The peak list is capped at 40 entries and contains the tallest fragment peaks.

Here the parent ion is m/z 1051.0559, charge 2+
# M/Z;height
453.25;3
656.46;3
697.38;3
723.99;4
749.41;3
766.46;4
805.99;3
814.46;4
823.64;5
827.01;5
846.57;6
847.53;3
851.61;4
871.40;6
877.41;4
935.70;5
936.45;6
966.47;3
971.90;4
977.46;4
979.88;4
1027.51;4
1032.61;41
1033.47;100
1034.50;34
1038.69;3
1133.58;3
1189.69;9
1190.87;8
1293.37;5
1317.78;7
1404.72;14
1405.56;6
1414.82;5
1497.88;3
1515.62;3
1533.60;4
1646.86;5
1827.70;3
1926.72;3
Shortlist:
1. AAAELLQSQGSQAGGSQTLKR | probable
Modifications: none
Elemental formula: C86H149N29O32
Theoretical neutral mass: 2100.0923 Da
Precursor error: +2.3 ppm
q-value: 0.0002
Precursor neutral mass: 2100.097 Da
Order taken from the database: A1-L5, L6-Q7, G10-A13, G14-R21
Peak identities: y8 846.57, y12 1189.69, y13 1317.78, y14 1404.72, y16^2 823.64, b7 697.38, y10-H2O 1027.51, y16-H2O^2 814.46, y18-H2O^2 935.70, b8-H2O 766.46, b11-H2O 1038.69, y8 M+1 847.53, y14 M+1 1405.56

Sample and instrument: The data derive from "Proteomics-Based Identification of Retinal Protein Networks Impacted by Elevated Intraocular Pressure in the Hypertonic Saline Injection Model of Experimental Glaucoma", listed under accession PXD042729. Organism: Rattus norvegicus. Recorded for this sample: strain: Brown Norway; material: retina; health: ocular hypertension; treatment: hypertonic saline episcleral vein injection; time: 3 weeks after ocular hypertension. Enzymatic digestion was performed using trypsin. Mass spectrometer used: LTQ Orbitrap Velos. The fragment scans are low resolution (about ±0.5 m/z).